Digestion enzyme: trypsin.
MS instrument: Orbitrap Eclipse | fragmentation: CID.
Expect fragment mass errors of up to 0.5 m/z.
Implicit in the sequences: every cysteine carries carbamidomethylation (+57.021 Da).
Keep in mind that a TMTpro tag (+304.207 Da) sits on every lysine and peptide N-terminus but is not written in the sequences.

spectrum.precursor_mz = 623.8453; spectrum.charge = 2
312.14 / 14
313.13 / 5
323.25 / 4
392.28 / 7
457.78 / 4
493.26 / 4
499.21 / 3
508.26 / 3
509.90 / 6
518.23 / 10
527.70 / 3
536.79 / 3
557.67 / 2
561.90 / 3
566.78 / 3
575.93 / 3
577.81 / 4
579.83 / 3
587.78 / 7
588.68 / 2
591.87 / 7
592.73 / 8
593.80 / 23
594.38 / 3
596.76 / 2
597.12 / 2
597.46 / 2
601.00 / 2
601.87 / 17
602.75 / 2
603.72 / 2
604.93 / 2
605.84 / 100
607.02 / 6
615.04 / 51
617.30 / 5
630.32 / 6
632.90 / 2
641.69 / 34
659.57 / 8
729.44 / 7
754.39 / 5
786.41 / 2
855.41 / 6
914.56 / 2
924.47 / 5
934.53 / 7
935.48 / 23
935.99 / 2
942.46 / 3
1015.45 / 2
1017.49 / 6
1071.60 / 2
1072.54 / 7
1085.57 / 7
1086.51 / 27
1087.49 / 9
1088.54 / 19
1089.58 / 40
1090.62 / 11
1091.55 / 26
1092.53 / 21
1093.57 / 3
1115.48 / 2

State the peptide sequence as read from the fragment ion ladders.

At charge 2+, a precursor m/z of 623.8453 gives a neutral mass of 1245.676 Da.

y series, C-terminal residue first, counted from water plus a proton (19.018):
y? 518.23: +499.21 = a gap that this step does not resolve
y? 617.30: +99.07 = V
y? 754.39: +137.09 = H
y? 855.41: +101.02 = T
The whole peptide (MH+) lies 391.27 above the last y ion, matching S with the terminal +304.21

From a start of one proton (1.007), the b ions read from the N-terminal end:
b1 392.28: +391.27 = S with the terminal +304.21
b2 493.26: +100.98 = T
b3 630.32: +137.06 = H
b4 729.44: +99.12 = V
b5 786.41: +56.97 = G
b? 914.56: +128.15 = a gap, perhaps Q, or A + G
b? 1015.45: +100.89 = T
b? 1072.54: +57.09 = G
What is left from the last b ion to MH+ less water: 156.13 = R

What the steps support is STHVG(128.15 Da)TGR; they leave the rest open.

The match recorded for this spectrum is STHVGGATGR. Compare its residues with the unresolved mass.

GA weighs 128.059, for the gap of 128.15.
The peptide's calculated mass is 1245.675 Da.

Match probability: 99%
Assignments: 392.28 -> b1 | 493.26 -> b2 | 518.23 -> y6 | 615.04 -> prec-18^2 | 617.30 -> y7 | 630.32 -> b3 | 729.44 -> b4 | 754.39 -> y8 | 786.41 -> b5 | 855.41 -> y9 | 914.56 -> b7 | 1015.45 -> b8 | 1072.54 -> b9